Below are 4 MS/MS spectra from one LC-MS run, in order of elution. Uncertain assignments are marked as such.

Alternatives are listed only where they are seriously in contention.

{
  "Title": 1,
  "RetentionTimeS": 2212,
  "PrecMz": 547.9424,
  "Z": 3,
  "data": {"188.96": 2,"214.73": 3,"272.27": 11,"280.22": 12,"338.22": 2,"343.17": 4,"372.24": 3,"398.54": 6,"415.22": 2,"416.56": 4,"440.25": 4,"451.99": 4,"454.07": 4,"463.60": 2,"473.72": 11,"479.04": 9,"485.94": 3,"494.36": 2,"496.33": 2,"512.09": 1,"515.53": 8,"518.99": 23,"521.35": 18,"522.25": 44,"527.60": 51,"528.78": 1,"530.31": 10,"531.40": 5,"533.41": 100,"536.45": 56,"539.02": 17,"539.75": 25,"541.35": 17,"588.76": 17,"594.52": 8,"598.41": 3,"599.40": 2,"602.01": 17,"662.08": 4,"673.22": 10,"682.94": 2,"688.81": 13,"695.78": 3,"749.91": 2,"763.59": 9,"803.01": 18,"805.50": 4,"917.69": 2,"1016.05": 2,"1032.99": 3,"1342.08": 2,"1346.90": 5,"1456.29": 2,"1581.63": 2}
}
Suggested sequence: unknown

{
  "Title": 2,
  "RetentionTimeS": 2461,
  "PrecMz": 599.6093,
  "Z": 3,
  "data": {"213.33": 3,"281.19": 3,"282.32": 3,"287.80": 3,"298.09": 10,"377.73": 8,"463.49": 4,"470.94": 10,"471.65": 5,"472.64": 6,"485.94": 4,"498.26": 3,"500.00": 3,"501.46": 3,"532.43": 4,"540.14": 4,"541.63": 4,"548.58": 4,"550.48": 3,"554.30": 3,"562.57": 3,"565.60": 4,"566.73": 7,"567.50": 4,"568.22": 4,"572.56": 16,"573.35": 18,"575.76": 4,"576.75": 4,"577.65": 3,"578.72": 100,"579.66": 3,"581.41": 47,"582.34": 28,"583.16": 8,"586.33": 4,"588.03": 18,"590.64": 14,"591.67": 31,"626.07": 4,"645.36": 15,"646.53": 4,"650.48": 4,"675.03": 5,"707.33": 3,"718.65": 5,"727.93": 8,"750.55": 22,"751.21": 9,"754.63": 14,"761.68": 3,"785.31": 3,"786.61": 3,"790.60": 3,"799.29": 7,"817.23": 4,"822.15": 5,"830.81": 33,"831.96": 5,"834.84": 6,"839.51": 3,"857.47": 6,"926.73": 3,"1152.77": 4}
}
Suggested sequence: HC(+57.02)SLM(+15.99)PDSVYNSSRK
Confidence: 0.99
Other candidates: none found
Mods: carbamidomethylation on C2 and oxidation on M5
Theoretical neutral mass: 1795.7982 Da
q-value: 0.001
Peak annotations:
b2 298.09
y6^2+ 377.73
y8^2+ 470.94
b4 498.26
y5-H2O 573.35
y5 591.67
b5 645.36
b5 isotope 646.53
y11^2+ 650.48
y13^2+ 750.55
y6 754.63
y14^2+ 830.81
b7 857.47
y10 1152.77

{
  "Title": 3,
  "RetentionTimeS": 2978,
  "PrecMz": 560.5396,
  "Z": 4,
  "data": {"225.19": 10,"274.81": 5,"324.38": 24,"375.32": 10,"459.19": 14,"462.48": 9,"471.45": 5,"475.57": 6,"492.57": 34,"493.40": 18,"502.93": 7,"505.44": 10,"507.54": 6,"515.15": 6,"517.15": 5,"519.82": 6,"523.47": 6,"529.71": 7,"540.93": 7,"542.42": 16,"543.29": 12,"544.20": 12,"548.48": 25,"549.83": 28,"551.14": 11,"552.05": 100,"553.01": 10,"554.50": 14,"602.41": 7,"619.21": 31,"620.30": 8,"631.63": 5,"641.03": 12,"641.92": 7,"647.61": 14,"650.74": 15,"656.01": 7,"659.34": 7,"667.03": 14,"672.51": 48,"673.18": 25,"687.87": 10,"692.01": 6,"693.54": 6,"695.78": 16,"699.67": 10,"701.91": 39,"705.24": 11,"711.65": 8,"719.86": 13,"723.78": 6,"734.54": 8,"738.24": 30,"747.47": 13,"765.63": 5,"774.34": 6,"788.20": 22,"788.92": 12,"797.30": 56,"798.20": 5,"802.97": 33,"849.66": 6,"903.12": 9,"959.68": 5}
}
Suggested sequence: HSPNSLETHLLSFEVNMRK
Confidence: 0.98
Other candidates: none found
Mods: none
Theoretical neutral mass: 2238.1215 Da
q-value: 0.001
Peak annotations:
b2 225.19
y4^2+ 274.81
y5^2+ 324.38
y9^3+ 375.32
y7^2+ 462.48
y12^3+ 492.57
y4 548.48
b10-H2O^2+ 549.83
y10^2+ 619.21
y5 647.61
y17^3+ 672.51
y11^2+ 687.87
y12^2+ 738.24
b14^2+ 797.30
y16^2+ 959.68

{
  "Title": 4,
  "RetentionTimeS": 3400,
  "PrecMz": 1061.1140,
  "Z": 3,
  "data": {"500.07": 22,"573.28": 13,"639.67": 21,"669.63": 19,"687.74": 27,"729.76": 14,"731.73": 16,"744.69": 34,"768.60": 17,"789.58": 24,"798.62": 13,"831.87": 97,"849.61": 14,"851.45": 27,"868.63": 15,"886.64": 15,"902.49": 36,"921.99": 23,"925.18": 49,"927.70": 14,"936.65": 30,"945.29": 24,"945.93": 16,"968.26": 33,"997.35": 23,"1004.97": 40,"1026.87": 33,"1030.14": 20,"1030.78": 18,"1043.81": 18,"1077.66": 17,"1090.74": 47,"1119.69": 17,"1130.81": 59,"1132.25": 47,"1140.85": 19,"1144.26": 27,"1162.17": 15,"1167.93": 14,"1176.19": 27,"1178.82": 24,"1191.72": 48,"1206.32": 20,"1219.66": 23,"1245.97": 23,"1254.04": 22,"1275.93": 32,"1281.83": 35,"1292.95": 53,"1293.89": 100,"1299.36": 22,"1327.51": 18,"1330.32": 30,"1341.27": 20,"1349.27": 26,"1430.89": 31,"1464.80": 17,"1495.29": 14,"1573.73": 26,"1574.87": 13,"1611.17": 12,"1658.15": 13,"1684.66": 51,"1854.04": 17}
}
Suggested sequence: EGDQLNNLHDM(+15.99)QC(+57.02)MWYDLASGDSYFR
Confidence: 0.55
Other candidates: EGDQLNNLHDMQC(+57.02)M(+15.99)WYDLASGDSYFR (prob. 0.35)
The fragments leave the site open.
Peak annotations, taking the likeliest candidate:
b6-H2O 639.67
y5-H2O 669.63
y5 687.74
y6 744.69
y8 902.49
b15^2+ 945.29
b16^2+ 1026.87
b10-NH3 1119.69
y10 1130.81
b18^2+ or y18-H2O^2+ 1140.85
b19^2+ 1176.19
y19^2+ 1206.32
b20^2+ 1219.66
y11 1293.89
b23^2+ 1349.27
b24^2+ 1430.89
y13 1611.17

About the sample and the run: The analysed material came from Arabidopsis thaliana. Recorded for this sample: material: leaf; time: 6 weeks after germination; medium: soil, short-day; extract: Strep-Tactin XT affinity pull-down eluate. For digestion, trypsin was used. Which instrument and fragmentation? Q Exactive HF and CID. MS2 resolution: low (0.5 m/z tolerance).